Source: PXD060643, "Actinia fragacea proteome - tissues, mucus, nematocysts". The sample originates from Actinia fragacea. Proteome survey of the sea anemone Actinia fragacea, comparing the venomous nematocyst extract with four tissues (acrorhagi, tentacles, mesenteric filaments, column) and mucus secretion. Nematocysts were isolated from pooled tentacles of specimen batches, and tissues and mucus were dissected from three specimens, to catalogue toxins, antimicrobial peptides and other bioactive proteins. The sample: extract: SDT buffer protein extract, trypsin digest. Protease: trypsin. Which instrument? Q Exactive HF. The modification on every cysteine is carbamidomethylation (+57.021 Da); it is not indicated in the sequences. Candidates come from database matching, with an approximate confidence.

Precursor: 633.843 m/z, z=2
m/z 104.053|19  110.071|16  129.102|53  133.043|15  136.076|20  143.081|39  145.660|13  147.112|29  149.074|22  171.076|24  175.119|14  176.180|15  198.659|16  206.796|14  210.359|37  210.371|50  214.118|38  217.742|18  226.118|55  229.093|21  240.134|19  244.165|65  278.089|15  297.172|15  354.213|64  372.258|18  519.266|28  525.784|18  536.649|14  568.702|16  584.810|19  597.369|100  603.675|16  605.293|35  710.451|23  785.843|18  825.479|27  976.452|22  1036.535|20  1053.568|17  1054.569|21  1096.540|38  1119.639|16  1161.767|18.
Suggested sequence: VNNNDLPQKPK
Probability correct: 99%
Modified residues: none
Elemental formula: C54H91N17O18
Explained intensity: 40%
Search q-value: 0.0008
Source protein: Uncharacterized protein LOC116288480 isoform X1 (LOC116288480, A0A6P8H6L8)
Location: 96-106
Observed mass: 1265.671 Da
Residues whose order the peaks leave open: V1-N2, P7-Q8
Marked peaks:
mz,ion
129.102,y1-18
147.112,y1
214.118,b2
244.165,y2
354.213,int PQK
372.258,y3
597.369,y5
710.451,y6
825.479,y7
1036.535,y9-17
1053.568,y9
1054.569,y9 M+1